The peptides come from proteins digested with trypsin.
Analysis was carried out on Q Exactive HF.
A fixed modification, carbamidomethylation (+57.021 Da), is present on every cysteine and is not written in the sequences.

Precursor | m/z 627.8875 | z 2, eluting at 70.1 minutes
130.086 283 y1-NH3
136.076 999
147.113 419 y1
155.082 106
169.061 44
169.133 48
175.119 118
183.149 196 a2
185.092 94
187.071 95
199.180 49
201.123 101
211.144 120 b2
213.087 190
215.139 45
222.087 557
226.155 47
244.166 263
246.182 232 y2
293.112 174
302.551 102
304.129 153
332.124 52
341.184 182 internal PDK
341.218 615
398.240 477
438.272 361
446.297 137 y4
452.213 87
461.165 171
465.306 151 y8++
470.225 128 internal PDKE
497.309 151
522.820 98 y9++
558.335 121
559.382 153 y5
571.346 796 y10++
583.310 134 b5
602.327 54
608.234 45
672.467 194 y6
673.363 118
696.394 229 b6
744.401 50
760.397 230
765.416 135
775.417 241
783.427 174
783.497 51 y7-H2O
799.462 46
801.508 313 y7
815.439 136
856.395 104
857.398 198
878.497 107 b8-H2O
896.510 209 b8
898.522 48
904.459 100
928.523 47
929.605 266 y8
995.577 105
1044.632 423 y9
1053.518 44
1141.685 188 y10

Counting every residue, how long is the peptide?
Peptide length = 11 residues.

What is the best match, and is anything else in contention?
#1 IPDKEILSIVK	confident, 99%

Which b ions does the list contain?
b2, b5, b6 and b8.

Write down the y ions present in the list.
y1, y2, y4, y5, y6, y7, y8, y9 and y10.

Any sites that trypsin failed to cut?
Missed cleavages: 1; C-terminal to K4.

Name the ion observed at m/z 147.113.
m/z 147.113 is labelled y1, which refers to the last residue (K), charge 1+.